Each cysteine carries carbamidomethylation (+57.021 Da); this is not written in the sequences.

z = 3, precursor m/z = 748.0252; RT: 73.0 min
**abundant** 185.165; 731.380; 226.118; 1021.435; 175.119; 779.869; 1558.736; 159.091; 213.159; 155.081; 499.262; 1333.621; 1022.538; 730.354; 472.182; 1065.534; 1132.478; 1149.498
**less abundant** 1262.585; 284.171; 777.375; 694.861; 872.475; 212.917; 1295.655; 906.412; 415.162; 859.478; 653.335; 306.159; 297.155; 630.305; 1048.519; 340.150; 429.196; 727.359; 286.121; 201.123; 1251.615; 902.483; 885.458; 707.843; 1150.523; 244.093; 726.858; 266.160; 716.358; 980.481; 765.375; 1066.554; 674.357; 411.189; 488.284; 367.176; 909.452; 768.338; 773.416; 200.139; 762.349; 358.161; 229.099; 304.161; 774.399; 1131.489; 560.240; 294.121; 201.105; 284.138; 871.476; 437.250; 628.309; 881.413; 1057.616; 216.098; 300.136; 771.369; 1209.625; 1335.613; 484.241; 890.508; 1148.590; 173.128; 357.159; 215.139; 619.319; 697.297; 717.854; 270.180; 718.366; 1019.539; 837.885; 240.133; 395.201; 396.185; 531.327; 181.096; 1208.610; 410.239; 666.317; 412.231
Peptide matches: {"LVGPMADPQALQDEFMSQHK": "secure, 99%"}
Error: -0.9 ppm | Intensity explained: 38% | Protein match: UspA domain-containing protein (DPMN_121496, A0A9D4GTN8) | Protein's organism: Dreissena polymorpha | Stretches of unproven order: L1-V2, P4-D7, P8-Q9, H19-K20
Peaks accounted for:
y2: 284.171
y3: 412.231
y4: 499.262
y5: 630.305
y6: 777.375
y7: 906.412
y8: 1021.435
y9: 1149.498
y10: 1262.585
y11: 1333.621
y13: 1558.736
y13 2+: 779.869
b2: 213.159
b3: 270.180
b9: 909.452
b10: 980.481
y2-H2O: 266.160
y3-NH3: 395.201
y9-H2O: 1131.489
y9-NH3: 1132.478
a2: 185.165
GPM internal: 286.121
PQA internal: 297.155
PMA internal: 300.136
GPMA internal: 357.159
PQAL internal: 410.239
PMAD internal: 415.162

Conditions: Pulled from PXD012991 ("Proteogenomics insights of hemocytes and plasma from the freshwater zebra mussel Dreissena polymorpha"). In terms of species, the sample is from Dreissena polymorpha. The peptides come from proteins digested with trypsin. The instrument in this experiment was Q Exactive.